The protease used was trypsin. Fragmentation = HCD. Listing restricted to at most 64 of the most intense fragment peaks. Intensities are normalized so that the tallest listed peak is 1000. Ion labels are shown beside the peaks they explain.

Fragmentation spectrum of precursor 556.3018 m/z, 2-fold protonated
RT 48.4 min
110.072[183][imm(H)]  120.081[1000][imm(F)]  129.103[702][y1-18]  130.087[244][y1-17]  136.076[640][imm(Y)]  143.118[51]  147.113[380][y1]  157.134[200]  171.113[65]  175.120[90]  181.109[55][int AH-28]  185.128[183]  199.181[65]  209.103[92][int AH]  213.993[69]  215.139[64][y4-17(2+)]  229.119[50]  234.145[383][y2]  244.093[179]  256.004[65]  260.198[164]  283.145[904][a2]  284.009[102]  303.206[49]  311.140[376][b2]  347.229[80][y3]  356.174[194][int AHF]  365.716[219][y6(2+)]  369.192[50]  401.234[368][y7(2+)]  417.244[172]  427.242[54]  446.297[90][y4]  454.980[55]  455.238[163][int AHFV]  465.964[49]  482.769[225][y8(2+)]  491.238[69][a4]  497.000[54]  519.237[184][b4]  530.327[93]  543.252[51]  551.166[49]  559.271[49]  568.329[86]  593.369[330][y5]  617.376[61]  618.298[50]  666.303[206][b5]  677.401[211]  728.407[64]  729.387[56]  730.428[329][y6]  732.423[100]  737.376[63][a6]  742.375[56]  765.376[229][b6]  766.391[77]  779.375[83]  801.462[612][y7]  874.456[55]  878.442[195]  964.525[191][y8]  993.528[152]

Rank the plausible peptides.
1. FYAHFVLSK (prob. 99%)

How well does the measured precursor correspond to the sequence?
m/z (calc) = 556.3004; error = +2.5 ppm.

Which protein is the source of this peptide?
Double-strand-break repair protein rad21 homolog (RAD21, O60216), residues 2 to 10.

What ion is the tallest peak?
The signal at m/z 120.081 is annotated imm(F): the immonium ion of phenylalanine.

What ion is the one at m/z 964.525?
m/z 964.525 is identified as y8, representing the last 8 residues (YAHFVLSK), charge 1+.